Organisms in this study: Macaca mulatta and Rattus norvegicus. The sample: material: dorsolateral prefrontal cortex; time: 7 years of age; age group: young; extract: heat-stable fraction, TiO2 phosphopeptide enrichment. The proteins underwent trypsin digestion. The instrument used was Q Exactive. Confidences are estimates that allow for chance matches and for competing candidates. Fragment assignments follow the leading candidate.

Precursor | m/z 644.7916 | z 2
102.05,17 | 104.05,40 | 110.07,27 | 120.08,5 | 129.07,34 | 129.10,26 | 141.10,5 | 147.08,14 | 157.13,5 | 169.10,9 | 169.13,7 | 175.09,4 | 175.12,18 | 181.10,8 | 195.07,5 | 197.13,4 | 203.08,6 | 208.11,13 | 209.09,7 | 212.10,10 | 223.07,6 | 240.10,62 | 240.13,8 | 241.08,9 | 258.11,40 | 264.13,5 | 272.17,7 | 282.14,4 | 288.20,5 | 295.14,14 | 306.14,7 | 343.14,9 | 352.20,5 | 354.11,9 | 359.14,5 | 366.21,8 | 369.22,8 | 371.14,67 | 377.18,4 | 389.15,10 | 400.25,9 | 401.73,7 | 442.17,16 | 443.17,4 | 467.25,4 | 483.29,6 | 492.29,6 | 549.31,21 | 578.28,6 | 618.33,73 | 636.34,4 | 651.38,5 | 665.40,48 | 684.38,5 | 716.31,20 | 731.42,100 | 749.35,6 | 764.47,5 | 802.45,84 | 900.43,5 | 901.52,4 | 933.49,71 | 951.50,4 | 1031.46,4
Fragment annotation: 102.05 -> a1, 104.05 -> imm. M, 120.08 -> imm. F, 175.09 -> internal MA-CO, 175.12 -> y1, 203.08 -> internal MA, 240.10 -> b2-H2O, 241.08 -> b2-NH3, 258.11 -> b2, 288.20 -> y2, 366.21 -> y7-H3PO4++, 371.14 -> b3-H2O, 389.15 -> b3, 401.73 -> y8-H3PO4++, 442.17 -> b4-H2O, 467.25 -> y9-H3PO4++, 492.29 -> y4, 549.31 -> y5, 618.33 -> y6-H3PO4, 716.31 -> y6, 731.42 -> y7-H3PO4, 802.45 -> y8-H3PO4, 900.43 -> y8, 933.49 -> y9-H3PO4, 1031.46 -> y9
Shortlist:
1. EQMAIS[Phospho]GGFIR | firm
PTMs: phosphorylation on S6
Theoretical neutral mass: 1287.5683 Da
Precursor error: +0.3 ppm
Matched intensity: 65%
Cleavages seen: 7 of 10
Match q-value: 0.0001
Measured neutral mass: 1287.569 Da
Residues whose order the peaks leave open: E1-Q2, A4-I5, G8-F9